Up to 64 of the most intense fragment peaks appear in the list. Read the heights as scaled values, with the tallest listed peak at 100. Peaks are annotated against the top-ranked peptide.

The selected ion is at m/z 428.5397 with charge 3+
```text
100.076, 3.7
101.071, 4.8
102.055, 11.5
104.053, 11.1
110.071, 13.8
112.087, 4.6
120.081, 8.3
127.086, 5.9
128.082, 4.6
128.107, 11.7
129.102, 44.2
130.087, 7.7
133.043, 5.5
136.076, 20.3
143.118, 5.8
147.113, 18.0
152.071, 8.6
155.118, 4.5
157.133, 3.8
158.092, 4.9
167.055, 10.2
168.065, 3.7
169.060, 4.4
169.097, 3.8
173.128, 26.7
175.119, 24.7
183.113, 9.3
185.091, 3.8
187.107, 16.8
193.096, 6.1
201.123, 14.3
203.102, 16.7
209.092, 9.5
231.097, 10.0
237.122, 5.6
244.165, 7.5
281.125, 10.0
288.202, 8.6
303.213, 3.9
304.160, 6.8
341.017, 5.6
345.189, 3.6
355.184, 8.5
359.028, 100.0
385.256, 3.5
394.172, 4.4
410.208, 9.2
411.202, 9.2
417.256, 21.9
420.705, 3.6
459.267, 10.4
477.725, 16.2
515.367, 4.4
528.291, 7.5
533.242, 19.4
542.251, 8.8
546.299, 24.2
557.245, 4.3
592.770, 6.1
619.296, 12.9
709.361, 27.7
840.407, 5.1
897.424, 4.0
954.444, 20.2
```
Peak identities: {"y1": 175.119, "y2": 303.213, "y4": 417.256, "y5": 546.299, "y6": 709.361, "y6++": 355.184, "y7": 840.407, "y7++": 420.705, "y8": 897.424, "y9": 954.444, "y9++": 477.725, "y10++": 542.251, "y11++": 592.770, "b2": 201.123, "y1-NH3": 158.092, "y5-H2O": 528.291, "y10-H2O++": 533.242, "b2-H2O": 183.113, "a2": 173.128, "immonium E": 102.055, "immonium M": 104.053, "immonium R-NH3": 112.087, "immonium Y": 136.076}
Sequences that fit: {"VTEGGMYEGGKR": 0.99}
Elemental formula: C53H86N16O19S
Monoisotopic mass: 1282.5976 Da
Cleavages seen: 10 of 11
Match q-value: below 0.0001
Observed mass: 1282.597 Da
Stretches of unproven order: none

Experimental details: Sample origin: Marchantia polymorpha. The sample: run type: fraction series; material: thallus with rhizoids; pooled conditions: Tak-1, Tak-2, Mpfer-1, Mpmri-1; extract: strong cation exchange fractionation; fraction: SCX fraction 8. Protease for the digest: trypsin. Spectra were recorded on Q Exactive Plus using HCD fragmentation.